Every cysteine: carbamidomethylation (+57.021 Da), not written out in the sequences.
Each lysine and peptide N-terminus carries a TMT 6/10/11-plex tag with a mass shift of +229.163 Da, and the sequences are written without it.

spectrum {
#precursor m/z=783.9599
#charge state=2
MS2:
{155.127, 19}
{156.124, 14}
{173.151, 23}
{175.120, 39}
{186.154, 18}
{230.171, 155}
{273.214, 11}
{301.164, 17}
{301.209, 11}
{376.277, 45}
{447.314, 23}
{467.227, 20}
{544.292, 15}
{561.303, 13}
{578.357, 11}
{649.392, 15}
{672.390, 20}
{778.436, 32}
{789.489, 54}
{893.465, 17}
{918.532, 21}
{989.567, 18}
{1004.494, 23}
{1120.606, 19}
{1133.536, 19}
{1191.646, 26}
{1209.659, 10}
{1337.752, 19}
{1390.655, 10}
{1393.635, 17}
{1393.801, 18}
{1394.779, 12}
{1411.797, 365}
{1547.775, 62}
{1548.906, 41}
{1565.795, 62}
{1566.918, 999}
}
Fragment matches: 376.277 y1 | 447.314 y2 | 578.357 y3 | 649.392 y4 | 778.436 y5 | 893.465 y6 | 789.489 b3 | 918.532 b4 | 989.567 b5 | 1120.606 b6 | 1191.646 b7 | 1566.918 precursor | 230.171 whole tag
Peptide: SKDEAMAK
Conf.: 0.90
Mods: only the fixed ones | Protein's organism: Cupriavidus necator

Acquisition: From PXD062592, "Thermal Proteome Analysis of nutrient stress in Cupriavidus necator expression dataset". The sample material stems from Cupriavidus necator H16. Recorded for this sample: strain: H16; material: cells. Proteins were proteolysed with trypsin. Instrument for these spectra: Q Exactive. Peaks come from MaxQuant's processed lists, in which most multiply charged fragments are given as 1+.